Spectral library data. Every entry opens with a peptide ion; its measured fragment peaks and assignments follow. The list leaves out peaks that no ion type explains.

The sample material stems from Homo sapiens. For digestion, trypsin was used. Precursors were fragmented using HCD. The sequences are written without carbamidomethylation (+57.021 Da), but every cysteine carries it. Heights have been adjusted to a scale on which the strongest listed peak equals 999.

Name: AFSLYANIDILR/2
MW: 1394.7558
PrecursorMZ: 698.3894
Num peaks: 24
120.0818 633 imm F
136.0768 302 imm Y
173.1295 200 SL-CO internal
175.1203 200 y1
191.1191 581 a2
201.1248 80 SL internal
207.1147 59 FS-CO internal
217.0985 73 FS-H2O internal
219.1144 388 b2
235.1088 144 FS internal
288.1357 693 b3-H2O
288.2030 135 y2
306.1468 369 b3
401.2232 83 b4-H2O
401.2893 437 y3
435.2249 38 SLYA internal
516.3146 288 y4
629.4009 156 y5
743.4487 406 y6
814.4845 929 y7
977.5479 999 y8
1090.6278 64 y9
1091.6272 73 y9 13C
1177.6652 264 y10
Certainty: almost certain

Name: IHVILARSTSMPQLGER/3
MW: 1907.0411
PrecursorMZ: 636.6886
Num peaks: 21
110.0719 105 imm H
175.1193 57 y1
209.1401 62 HV-CO internal
223.1555 75 a2
226.1188 21 PQ internal
237.1351 65 HV internal
251.1508 404 b2
332.2097 19 b3-H2O
350.2228 143 b3
474.2714 18 y4
598.9943 316 y16(3+)
631.0153 23 prec-NH3(3+)
666.8327 41 y12(2+)
699.3793 99 y6
723.3822 119 y13(2+)
779.9236 612 y14(2+)
820.4528 19 y15-H2O(2+)
829.4580 999 y15(2+)
897.9777 32 y16(2+)
917.4490 22 y8
1105.5396 25 y10
Certainty: almost certain

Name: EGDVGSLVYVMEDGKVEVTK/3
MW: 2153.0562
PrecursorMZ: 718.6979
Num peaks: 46
129.1029 145 y1-H2O
136.0763 213 imm Y
147.1134 120 y1
169.0616 226 b2-H2O
185.1652 78 LV-CO internal
187.0718 69 b2
201.1243 137 SL internal
213.1602 70 LV internal
235.1449 324 VY-CO internal
240.1350 395 GSL-H2O internal
248.1615 354 y2
258.1458 324 GSL internal
263.1400 330 VY internal
284.0888 778 b3-H2O
300.1935 133 SLV internal
302.0995 507 b3
329.2191 185 y3-H2O
339.2045 88 KVE-H2O internal
347.2300 134 y3
357.2141 308 KVE internal
362.2069 72 VYV internal
376.2268 71 LVY internal
383.1571 266 b4-H2O
440.1792 299 b5-H2O
476.2729 175 y4
527.2106 103 b6-H2O
568.2890 268 y10(2+)
575.3419 203 y5
617.8238 270 y11(2+)
640.2933 87 b7-H2O
699.3552 700 y12(2+)
748.8898 455 y13(2+)
757.3727 82 b8
760.4598 328 y7
805.4327 204 y14(2+)
848.9493 248 y15(2+)
868.4545 157 y16-H2O(2+)
875.4865 306 y8
877.4603 913 y16(2+)
926.9957 83 y17(2+)
986.5161 64 y9-H2O
1004.5306 450 y9
1135.5719 999 y10
1150.5525 81 b11
1234.6423 496 y11
1397.7065 510 y12
Certainty: almost certain

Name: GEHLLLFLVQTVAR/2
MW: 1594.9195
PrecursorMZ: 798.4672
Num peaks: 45
110.0715 236 imm H
120.0807 14 imm F
175.1189 71 y1
199.1809 13 LL-CO internal
223.1551 92 HL-CO internal
227.1754 20 LL internal
229.1292 18 y2-NH3
233.1654 13 LF-CO internal
246.1560 43 y2
249.0987 18 EH-H2O internal
251.1501 166 HL internal
261.1596 22 LF internal
267.1085 33 EH internal
296.1360 22 a3
306.1193 317 b3-H2O
324.1299 999 b3
345.2242 32 y3
364.2341 50 HLL internal
374.2442 24 LLF internal
380.1923 20 EHL internal
409.2192 225 a4
419.2021 37 b4-H2O
437.2138 672 b4
446.2714 81 y4
522.3037 152 a5
532.2880 27 b5-H2O
550.2980 508 b5
557.3025 27 y5-NH3
574.3304 152 y5
635.3867 74 a6
645.3735 25 b6-H2O
663.3819 267 b6
673.3984 276 y6
705.4344 82 y12(2+)
782.4529 27 a7
786.4821 370 y7
810.4491 145 b7
916.5252 15 y8-NH3
923.5338 78 b8
933.5505 872 y8
1022.6019 38 b9
1029.6149 14 y9-NH3
1046.6348 843 y9
1159.7192 815 y10
1272.8038 294 y11
Certainty: almost certain

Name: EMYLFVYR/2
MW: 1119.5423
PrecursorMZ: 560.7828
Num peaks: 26
120.0816 130 imm F
136.0765 732 imm Y
158.0932 20 y1-NH3
175.1198 163 y1
219.1497 39 FV-CO internal
233.0966 295 a2
233.1653 20 LF-CO internal
243.0812 63 b2-H2O
247.1446 15 FV internal
249.1610 149 YL-CO internal
261.0920 164 b2
261.1610 36 LF internal
277.1558 62 YL internal
321.1577 110 y2-NH3
338.1842 199 y2
406.1452 175 b3-H2O
420.2272 20 y3-NH3
424.1552 52 b3
424.2260 19 YLF internal
437.2525 337 y3
519.2275 45 b4-H2O
567.2982 39 y4-NH3
584.3220 999 y4
697.4057 469 y5
860.4695 556 y6
991.5153 16 y7
Certainty: almost certain